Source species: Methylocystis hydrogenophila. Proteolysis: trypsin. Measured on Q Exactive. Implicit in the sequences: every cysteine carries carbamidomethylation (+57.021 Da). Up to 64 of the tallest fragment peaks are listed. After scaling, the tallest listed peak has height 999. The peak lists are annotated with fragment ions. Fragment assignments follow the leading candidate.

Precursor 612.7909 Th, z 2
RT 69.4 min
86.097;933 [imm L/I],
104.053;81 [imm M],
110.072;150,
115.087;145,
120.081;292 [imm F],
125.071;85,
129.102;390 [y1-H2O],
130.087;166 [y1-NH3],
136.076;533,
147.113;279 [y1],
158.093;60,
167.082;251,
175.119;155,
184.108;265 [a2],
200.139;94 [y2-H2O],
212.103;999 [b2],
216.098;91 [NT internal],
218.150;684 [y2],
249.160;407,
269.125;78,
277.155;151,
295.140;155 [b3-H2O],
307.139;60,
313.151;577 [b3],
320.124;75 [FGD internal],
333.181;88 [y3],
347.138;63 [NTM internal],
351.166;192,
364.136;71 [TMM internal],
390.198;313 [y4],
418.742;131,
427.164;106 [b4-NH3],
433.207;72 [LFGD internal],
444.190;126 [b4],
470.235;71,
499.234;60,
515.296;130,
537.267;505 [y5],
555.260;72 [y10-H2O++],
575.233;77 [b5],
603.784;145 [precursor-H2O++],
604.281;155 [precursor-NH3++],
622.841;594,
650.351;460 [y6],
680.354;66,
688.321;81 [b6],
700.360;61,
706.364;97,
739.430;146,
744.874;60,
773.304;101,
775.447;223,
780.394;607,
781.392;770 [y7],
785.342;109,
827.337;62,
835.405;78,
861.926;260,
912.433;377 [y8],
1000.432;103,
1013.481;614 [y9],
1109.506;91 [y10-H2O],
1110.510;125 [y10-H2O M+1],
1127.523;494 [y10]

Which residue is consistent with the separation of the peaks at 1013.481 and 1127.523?
Gap: 114.042 | Match: asparagine (N) | Residue mass: 114.043

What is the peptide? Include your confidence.
PNTMMLFGDAK - confident

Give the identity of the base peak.
m/z 212.103 is due to b2, that is, the first 2 residues (PN), charge 1+.

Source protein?
NAD(P) transhydrogenase subunit beta (LMG27198_07560, A0A9W6LR01, Methylocystis echinoides), residues 443 to 453; it is shared, with other genes numbering 2.

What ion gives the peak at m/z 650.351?
The peak at m/z 650.351 is y6: the last 6 residues (LFGDAK), charge 1+.

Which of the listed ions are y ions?
y1, y2, y3, y4, y5, y6, y7, y8, y9 and y10.